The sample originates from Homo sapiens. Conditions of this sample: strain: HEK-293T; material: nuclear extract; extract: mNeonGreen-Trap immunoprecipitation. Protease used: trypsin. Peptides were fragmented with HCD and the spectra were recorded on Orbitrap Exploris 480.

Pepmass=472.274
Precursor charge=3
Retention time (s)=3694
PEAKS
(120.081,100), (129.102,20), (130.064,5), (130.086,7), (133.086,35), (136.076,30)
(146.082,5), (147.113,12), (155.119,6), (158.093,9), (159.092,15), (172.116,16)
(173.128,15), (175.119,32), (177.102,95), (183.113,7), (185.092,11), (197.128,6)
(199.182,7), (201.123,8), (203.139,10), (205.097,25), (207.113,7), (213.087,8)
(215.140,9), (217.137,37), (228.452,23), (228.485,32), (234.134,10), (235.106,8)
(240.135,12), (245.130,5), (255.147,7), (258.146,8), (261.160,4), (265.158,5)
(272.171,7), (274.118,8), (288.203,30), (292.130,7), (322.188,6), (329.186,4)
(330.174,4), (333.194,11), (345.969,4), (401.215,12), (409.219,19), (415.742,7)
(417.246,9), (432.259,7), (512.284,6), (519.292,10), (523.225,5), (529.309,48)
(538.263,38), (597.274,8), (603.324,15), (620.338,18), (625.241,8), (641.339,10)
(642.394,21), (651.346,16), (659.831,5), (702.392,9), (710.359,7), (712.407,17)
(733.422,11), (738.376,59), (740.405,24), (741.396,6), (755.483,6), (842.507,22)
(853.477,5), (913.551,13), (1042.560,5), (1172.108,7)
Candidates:
#1 MLGSLASIIPERK (secure)
Modified residues: none
Chemical formula: C62H111N17O18S
Calculated mass: 1413.8014 Da
Bond coverage: 8 of 12
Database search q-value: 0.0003
Species: Homo sapiens
Order taken from the database: M1-L2, G3-L5, E11-R12
Peaks accounted for: [(129.102, "y1-H2O"), (130.086, "y1-NH3"), (147.113, "y1"), (217.137, "a2"), (245.130, "b2"), (265.158, "y4(2+)"), (432.259, "y3"), (512.284, "y4-NH3"), (529.309, "y4"), (642.394, "y5"), (755.483, "y6"), (842.507, "y7"), (913.551, "y8")]